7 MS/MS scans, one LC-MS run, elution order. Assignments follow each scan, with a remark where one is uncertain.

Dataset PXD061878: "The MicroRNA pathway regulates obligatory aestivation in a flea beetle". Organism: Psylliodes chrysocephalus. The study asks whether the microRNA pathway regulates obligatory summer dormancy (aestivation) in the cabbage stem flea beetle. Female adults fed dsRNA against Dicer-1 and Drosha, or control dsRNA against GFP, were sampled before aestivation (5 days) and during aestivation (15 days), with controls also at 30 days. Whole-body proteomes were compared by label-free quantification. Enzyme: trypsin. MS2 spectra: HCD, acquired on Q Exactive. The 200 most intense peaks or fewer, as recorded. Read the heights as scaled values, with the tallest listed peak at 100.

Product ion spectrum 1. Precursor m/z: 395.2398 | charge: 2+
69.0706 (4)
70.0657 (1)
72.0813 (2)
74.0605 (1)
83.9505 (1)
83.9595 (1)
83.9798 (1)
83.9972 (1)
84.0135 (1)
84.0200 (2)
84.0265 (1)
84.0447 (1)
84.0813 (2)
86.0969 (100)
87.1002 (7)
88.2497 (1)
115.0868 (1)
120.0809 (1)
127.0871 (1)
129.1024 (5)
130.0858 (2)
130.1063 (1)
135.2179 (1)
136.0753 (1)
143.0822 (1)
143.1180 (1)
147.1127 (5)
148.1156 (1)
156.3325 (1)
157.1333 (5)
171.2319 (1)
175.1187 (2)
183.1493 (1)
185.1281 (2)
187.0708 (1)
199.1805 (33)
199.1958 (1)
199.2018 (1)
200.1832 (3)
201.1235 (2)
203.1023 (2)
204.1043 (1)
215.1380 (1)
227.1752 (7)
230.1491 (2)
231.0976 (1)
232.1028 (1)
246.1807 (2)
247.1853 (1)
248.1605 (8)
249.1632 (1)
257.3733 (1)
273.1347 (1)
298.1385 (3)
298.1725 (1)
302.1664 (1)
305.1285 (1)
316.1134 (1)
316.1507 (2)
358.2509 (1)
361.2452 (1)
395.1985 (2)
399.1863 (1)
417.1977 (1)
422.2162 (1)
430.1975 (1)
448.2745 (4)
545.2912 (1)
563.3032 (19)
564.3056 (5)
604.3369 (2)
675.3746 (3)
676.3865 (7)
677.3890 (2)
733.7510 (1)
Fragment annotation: 72.08: imm(V), 74.06: imm(T), 84.08: imm(K-NH3), 86.10: imm(L/I), 87.10: imm(L/I) iso1, 129.10: y1-H2O, 130.09: y1-NH3, 130.11: y1-H2O iso1, 147.11: y1, 148.12: y1 iso1, 199.18: a2, 200.18: a2 iso1, 201.12: TV internal, 227.18: b2, 230.15: y2-H2O, 248.16: y2, 249.16: y2 iso1, 298.14: DTV-H2O internal, 316.15: DTV internal, 417.20: DTVT internal, 448.27: y4, 545.29: y5-H2O, 563.30: y5, 564.31: y5 iso1, 676.39: y6, 677.39: y6 iso1
What it could be:
* LLDTVTK - fairly high, 85%
* something unlisted - very low, 15%
Modified residues: none | Precursor error: +0.9 ppm | Cleavages seen: 5 of 6 | Protein's organism: Psylliodes chrysocephalus | Stretches of unproven order: T4-V5

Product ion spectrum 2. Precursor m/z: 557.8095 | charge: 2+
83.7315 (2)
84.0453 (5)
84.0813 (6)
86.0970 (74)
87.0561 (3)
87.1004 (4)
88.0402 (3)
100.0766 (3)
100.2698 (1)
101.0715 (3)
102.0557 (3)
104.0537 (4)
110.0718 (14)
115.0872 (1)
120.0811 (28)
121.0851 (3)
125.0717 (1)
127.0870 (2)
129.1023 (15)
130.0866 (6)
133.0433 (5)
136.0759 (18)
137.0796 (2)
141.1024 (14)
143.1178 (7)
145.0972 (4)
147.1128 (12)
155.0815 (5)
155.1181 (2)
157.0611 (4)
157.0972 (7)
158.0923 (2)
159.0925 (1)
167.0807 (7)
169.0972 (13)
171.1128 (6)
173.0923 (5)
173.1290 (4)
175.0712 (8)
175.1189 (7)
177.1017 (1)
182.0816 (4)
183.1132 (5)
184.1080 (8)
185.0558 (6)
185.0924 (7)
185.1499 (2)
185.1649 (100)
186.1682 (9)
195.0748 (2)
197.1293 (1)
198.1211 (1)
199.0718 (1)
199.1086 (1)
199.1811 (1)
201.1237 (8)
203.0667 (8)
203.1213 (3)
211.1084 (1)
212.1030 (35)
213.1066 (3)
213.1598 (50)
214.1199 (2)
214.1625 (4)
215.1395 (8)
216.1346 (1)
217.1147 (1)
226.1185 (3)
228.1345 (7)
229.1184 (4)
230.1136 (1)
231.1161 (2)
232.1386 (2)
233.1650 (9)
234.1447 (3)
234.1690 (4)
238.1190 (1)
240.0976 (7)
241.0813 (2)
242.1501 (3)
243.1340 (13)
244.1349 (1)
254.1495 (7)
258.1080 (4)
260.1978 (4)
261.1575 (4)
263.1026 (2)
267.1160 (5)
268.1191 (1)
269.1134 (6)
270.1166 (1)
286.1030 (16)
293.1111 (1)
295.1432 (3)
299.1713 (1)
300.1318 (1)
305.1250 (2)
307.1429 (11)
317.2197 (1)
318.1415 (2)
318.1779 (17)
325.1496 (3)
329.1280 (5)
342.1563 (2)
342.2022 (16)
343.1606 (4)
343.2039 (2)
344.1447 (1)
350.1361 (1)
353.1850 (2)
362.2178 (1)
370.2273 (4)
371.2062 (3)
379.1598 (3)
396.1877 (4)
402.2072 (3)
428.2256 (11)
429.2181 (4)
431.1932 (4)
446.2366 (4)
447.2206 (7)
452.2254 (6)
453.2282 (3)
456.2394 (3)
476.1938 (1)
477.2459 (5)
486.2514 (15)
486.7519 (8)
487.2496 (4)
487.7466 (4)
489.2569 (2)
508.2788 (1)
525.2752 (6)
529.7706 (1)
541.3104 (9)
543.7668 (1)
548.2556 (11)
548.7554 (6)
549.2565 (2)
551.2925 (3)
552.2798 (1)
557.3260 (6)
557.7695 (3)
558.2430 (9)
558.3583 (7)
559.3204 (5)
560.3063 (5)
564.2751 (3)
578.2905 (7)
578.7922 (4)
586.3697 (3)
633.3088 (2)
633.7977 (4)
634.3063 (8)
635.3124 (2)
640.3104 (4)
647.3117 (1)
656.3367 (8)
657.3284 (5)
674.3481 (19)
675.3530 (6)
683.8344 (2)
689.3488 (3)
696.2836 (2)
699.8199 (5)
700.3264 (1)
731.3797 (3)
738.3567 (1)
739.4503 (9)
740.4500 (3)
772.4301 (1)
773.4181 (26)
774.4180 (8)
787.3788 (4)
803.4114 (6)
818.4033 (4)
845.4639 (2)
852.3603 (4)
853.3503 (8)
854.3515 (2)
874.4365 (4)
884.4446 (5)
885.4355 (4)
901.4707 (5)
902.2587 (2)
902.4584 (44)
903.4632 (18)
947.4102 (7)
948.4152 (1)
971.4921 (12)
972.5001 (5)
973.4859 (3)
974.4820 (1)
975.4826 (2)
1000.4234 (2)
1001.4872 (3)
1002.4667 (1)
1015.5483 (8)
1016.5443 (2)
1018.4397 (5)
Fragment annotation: no ion series assigned
What it could be: unassigned

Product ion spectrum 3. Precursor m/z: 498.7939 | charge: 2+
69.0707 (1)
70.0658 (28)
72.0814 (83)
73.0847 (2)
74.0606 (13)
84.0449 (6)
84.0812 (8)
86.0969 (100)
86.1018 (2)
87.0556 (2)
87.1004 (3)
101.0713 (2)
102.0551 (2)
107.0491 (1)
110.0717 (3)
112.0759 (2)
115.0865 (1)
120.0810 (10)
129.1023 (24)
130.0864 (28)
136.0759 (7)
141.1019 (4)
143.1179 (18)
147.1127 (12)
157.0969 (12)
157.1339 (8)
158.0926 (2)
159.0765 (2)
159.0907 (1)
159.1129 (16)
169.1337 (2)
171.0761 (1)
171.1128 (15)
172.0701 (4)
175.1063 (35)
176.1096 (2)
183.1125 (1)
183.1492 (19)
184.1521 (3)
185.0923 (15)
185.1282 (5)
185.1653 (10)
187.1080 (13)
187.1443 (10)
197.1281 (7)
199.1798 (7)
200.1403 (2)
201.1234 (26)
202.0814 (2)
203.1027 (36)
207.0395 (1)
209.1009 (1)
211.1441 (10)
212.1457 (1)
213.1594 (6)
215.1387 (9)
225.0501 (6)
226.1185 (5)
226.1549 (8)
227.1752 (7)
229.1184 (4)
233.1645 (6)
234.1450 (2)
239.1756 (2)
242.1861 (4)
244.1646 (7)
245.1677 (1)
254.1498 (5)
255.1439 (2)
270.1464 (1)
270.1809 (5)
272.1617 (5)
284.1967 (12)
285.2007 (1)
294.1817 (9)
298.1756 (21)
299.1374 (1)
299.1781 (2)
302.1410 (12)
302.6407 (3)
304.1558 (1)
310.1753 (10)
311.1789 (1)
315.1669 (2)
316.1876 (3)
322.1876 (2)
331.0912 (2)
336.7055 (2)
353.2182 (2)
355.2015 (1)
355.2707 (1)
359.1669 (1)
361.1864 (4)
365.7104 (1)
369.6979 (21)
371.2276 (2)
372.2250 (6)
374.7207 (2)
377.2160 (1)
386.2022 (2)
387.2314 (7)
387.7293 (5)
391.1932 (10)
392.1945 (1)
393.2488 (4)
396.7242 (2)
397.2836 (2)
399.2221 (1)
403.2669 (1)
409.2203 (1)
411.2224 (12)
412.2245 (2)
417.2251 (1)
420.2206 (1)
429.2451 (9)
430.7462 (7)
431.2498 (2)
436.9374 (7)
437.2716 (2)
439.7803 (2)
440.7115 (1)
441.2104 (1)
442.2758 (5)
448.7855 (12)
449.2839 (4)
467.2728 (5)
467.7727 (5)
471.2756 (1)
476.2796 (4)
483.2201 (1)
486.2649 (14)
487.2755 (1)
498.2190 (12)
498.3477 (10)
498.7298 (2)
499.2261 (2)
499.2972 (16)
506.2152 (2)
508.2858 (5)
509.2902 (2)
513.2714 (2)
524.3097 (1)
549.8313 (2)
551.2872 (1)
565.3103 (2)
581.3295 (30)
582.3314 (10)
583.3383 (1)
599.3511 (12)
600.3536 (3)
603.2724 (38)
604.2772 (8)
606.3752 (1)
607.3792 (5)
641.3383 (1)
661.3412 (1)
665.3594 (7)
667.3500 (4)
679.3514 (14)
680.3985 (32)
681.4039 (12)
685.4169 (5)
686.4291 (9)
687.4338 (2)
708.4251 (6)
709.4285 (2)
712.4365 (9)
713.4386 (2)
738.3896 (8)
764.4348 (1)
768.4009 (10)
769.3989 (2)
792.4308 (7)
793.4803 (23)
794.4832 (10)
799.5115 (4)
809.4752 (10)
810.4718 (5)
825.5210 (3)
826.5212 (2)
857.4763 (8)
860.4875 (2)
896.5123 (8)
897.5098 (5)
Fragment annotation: no ion series assigned
What it could be: unassigned
Part of the spectrum fits: HASLVGNLVPDSER [z=3] - 391.19: y3, 409.22: b4, 508.29: b5, 565.31: b6, 603.27: y5, 679.35: b7, 792.43: b8

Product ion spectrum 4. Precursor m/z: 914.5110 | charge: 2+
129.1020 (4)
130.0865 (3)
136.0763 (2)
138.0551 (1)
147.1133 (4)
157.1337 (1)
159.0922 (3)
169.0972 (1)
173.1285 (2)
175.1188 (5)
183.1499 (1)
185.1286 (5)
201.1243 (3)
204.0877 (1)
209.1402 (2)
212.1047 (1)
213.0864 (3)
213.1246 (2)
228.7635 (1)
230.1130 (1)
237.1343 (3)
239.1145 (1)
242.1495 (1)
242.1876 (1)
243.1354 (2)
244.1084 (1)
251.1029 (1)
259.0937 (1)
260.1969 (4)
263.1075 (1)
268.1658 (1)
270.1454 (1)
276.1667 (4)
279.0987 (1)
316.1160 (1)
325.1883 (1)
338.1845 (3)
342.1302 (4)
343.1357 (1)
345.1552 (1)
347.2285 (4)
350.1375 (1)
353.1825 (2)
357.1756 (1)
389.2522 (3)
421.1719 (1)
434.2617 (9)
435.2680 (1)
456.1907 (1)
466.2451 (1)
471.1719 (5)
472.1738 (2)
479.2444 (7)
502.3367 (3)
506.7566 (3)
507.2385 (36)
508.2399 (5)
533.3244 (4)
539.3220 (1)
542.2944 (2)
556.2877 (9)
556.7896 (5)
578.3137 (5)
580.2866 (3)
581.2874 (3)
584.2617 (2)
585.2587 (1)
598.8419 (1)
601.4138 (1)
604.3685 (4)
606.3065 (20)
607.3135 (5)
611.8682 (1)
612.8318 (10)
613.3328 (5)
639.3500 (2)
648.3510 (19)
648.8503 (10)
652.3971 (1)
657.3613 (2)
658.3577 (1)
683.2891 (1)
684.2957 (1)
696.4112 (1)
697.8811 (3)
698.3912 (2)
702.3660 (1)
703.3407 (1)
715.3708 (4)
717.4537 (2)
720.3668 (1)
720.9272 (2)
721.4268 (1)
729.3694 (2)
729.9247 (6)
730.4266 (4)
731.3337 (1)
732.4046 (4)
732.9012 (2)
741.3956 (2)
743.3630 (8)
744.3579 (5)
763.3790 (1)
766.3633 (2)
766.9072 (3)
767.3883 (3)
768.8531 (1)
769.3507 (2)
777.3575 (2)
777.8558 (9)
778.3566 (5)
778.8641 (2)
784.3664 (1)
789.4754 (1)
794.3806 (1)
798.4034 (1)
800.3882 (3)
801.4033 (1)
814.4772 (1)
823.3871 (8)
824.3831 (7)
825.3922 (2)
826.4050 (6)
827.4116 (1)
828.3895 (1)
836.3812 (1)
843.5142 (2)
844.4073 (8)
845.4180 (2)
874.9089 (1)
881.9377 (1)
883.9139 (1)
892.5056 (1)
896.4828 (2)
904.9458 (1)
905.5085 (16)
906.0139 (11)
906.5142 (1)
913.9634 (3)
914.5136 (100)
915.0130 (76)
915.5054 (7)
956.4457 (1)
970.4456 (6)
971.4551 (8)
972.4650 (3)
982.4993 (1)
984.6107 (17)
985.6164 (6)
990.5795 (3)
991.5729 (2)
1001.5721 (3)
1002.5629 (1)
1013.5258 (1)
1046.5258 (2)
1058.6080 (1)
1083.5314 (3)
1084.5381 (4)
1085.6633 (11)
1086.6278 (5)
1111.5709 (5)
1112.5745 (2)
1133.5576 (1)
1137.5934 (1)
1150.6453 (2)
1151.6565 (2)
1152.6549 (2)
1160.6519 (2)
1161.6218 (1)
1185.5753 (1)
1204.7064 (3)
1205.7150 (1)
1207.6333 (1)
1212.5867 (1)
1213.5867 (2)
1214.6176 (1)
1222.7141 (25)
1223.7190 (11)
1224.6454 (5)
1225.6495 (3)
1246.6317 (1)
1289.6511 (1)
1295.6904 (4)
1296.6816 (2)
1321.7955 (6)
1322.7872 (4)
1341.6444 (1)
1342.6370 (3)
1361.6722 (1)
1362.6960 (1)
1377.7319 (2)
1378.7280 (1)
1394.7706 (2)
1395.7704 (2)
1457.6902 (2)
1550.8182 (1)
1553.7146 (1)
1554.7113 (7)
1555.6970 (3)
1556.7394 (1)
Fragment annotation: no ion series assigned
What it could be: unidentified

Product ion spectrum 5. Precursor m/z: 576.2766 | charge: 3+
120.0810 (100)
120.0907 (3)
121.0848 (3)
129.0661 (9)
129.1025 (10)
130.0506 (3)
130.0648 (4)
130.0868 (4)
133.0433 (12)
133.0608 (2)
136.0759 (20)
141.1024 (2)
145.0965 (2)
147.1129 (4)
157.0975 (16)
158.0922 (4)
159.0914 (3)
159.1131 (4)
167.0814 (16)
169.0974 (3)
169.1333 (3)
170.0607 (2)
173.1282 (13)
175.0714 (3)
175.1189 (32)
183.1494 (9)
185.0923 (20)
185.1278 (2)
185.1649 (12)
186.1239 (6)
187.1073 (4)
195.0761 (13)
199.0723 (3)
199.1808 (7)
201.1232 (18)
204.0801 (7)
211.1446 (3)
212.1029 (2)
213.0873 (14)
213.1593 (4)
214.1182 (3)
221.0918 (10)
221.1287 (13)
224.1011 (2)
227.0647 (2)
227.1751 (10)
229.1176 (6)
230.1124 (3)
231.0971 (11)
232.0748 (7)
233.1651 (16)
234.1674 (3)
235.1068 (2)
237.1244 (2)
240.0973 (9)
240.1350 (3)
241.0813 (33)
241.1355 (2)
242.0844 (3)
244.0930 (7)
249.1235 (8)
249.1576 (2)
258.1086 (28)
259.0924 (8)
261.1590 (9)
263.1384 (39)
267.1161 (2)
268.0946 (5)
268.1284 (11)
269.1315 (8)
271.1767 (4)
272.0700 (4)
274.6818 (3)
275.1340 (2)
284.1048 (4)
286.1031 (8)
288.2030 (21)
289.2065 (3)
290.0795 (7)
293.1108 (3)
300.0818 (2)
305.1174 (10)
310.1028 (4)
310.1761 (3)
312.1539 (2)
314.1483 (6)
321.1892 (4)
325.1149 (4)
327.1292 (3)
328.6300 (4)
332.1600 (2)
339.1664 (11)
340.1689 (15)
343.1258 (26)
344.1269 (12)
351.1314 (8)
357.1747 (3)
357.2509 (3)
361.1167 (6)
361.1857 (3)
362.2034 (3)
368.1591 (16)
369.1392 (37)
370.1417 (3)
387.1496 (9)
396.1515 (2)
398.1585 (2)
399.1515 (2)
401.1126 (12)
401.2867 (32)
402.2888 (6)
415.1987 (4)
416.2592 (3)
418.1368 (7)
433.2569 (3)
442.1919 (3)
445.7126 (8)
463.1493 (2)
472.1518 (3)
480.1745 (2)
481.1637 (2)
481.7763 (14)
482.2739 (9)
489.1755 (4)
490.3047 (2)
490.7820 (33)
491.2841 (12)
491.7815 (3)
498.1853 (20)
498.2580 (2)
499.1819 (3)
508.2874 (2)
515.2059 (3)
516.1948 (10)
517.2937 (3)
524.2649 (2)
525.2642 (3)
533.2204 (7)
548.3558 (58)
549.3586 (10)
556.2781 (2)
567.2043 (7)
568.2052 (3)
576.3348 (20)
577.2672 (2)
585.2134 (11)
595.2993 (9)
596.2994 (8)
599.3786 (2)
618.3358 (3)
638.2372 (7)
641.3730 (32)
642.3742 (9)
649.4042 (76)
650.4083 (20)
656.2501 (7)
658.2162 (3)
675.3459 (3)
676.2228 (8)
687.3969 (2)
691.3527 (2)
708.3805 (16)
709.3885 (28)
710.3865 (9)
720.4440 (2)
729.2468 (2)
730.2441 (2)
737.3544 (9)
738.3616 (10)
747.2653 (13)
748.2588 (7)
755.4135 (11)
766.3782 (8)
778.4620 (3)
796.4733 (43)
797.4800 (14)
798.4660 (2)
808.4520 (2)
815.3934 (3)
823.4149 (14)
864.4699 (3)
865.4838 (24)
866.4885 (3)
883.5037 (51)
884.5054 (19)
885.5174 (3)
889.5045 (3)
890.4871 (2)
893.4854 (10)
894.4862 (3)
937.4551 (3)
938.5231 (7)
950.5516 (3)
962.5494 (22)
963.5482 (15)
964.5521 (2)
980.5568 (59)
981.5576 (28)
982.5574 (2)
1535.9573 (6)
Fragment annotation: no ion series assigned
What it could be: unknown

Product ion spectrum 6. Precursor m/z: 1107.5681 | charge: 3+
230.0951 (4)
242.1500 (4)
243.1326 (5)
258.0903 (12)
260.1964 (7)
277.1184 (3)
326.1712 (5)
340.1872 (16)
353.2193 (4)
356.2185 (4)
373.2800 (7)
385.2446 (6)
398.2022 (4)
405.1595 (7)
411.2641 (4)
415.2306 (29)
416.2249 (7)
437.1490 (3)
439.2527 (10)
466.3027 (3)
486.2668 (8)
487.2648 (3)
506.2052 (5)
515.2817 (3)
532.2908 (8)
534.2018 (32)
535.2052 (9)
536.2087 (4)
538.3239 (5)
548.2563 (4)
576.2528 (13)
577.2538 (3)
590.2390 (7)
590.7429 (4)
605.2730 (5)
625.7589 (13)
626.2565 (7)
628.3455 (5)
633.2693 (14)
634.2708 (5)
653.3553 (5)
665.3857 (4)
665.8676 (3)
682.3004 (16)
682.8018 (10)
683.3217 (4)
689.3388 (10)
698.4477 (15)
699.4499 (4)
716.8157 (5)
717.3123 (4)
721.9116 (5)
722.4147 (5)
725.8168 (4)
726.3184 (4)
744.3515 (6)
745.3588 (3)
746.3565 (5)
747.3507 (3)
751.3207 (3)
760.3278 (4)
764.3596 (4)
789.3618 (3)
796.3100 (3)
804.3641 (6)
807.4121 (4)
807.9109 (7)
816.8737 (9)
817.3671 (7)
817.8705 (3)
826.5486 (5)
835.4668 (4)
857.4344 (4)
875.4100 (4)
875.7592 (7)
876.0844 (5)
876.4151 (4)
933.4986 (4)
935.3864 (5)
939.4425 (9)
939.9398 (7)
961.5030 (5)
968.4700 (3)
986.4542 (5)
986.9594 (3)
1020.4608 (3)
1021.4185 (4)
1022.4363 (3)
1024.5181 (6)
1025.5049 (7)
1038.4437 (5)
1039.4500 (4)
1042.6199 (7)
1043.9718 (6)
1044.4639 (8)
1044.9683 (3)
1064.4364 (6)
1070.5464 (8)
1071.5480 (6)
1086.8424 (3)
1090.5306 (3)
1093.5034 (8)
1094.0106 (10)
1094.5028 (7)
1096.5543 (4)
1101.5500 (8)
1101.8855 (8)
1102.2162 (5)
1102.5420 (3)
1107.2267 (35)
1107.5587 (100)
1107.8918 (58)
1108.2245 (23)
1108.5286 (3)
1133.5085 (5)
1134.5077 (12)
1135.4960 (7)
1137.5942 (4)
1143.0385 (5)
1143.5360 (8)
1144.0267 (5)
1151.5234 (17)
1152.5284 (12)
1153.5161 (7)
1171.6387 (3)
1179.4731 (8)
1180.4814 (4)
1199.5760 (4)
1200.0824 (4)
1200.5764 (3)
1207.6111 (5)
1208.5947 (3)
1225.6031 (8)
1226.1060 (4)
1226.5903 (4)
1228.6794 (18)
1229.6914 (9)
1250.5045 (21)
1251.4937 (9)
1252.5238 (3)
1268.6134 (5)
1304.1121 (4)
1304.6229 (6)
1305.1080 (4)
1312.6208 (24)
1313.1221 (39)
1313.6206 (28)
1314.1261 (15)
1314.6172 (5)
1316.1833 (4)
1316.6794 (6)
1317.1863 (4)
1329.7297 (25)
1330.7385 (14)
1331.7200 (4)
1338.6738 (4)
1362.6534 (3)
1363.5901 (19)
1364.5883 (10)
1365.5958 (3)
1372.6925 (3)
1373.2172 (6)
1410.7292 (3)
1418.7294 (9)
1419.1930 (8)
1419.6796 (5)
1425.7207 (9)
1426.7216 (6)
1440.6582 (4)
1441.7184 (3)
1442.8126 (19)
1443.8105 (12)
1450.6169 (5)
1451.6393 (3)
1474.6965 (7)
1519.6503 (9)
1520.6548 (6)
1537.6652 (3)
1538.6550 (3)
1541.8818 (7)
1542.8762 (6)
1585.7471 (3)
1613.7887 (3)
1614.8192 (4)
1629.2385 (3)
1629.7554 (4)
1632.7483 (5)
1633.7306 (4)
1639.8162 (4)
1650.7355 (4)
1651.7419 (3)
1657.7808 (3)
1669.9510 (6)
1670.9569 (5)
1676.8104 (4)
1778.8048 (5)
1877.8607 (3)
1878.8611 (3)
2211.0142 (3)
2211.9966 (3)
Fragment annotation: no ion series assigned
What it could be: none found

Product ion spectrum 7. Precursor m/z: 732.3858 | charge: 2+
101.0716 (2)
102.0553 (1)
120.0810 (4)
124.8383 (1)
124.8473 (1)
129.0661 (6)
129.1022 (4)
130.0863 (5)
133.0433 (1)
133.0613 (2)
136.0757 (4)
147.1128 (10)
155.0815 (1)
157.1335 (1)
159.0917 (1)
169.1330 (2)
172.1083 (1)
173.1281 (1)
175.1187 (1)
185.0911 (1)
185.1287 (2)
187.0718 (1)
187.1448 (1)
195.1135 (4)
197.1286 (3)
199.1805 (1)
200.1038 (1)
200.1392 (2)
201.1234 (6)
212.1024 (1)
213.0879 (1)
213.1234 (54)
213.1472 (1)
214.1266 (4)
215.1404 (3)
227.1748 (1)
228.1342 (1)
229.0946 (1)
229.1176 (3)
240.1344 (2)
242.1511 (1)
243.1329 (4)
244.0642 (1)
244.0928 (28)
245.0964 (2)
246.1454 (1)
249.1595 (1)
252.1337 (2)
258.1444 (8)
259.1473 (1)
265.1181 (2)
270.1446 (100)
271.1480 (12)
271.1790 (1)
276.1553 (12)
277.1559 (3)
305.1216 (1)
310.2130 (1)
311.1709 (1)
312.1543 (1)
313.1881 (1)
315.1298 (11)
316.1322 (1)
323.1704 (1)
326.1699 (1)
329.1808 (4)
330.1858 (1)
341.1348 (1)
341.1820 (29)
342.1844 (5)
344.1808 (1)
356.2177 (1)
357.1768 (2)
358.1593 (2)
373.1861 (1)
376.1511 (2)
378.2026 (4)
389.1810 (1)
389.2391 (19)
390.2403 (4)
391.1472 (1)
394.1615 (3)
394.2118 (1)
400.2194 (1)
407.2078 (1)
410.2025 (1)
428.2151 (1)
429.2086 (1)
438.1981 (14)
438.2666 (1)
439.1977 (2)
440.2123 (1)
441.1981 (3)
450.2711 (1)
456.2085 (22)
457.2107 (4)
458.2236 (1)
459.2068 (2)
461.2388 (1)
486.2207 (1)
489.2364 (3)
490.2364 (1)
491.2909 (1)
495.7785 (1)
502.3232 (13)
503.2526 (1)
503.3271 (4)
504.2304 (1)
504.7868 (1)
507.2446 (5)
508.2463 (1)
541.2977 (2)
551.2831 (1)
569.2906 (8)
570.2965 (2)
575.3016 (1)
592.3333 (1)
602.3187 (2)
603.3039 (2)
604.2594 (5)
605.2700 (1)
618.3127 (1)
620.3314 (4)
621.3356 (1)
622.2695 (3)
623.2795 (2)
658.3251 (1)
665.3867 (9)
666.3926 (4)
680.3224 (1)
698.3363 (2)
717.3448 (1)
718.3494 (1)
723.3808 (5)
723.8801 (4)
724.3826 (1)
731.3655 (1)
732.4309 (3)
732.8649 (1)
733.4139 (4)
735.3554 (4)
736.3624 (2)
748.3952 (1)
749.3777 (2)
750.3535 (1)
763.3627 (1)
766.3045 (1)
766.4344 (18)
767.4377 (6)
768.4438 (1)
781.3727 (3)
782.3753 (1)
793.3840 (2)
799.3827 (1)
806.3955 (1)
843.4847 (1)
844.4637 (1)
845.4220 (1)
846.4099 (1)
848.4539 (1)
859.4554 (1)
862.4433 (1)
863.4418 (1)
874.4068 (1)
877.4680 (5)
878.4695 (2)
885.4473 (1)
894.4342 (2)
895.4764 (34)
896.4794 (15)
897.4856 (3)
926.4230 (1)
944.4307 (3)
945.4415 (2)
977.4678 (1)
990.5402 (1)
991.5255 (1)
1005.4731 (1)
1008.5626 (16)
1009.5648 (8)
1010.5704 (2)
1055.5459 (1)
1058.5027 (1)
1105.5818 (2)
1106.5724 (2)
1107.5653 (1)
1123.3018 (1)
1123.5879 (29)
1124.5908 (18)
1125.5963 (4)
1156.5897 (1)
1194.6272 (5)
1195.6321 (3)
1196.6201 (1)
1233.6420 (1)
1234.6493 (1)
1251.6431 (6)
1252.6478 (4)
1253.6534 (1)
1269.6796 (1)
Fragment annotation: no ion series assigned
What it could be: no reliable match